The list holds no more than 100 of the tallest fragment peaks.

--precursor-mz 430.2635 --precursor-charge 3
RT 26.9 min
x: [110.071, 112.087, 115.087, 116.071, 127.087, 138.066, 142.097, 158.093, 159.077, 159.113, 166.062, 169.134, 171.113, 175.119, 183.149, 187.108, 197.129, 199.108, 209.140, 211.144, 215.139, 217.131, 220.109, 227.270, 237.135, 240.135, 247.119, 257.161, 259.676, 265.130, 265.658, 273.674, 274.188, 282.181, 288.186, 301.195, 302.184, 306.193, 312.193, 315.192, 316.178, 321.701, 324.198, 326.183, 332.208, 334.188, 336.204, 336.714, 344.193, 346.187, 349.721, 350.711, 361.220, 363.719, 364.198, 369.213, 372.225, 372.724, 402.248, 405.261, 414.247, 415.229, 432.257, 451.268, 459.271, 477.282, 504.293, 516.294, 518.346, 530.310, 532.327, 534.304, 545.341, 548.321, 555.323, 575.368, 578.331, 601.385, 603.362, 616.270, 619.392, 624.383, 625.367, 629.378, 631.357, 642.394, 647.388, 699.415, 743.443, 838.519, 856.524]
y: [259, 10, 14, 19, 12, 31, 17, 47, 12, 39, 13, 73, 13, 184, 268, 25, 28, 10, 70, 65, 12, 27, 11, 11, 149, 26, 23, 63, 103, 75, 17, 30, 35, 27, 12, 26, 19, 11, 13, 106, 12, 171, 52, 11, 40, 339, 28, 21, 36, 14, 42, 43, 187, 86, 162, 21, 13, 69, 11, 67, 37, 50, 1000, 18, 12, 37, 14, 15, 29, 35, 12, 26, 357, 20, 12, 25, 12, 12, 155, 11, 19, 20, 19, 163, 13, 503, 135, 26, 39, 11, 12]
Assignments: Imm-H 110.07; Imm-R-17 112.09; y1-17 158.09; int AS 159.08; int SV-28 159.11; a2 169.13; int TP-28 171.11; y1 175.12; int PI-28 183.15; int SV 187.11; b2 197.13; int TP 199.11; int VH-28 209.14; int PI 211.14; int LT 215.14; b4^2+ 217.13; int VH 237.14; y2-17 257.16; b5^2+ 273.67; y2 274.19; int PIA 282.18; a3 306.19; int LTP 312.19; b6-18^2+ 315.19; b3-18 316.18; y6^2+ 321.70; b6^2+ 324.20; b3 334.19; int VHV 336.20; y3-17 344.19; y3 361.22; b7-18^2+ 363.72; int PIAS 369.21; y7^2+ 372.23; b7^2+ 372.72; y4-18 414.25; y4-17 415.23; y4 432.26; int HVLT 451.27; y5 545.34; a6 619.39; y6-18 624.38; y6-17 625.37; b6-18 629.38; y6 642.39; b6 647.39; y7 743.44; y8-18 838.52; y8 856.52
Proposed peptide: PVHVLTPIASVR
Confidence: 0.99
Modifications: none; Precursor mass error: +1.8 ppm; Bonds covered: 10 of 11; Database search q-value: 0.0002; Neutral mass: 1287.769 Da; Residues the ladder does not order: P1-V2

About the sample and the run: Digestion was done with trypsin. Fragment ions were generated by HCD.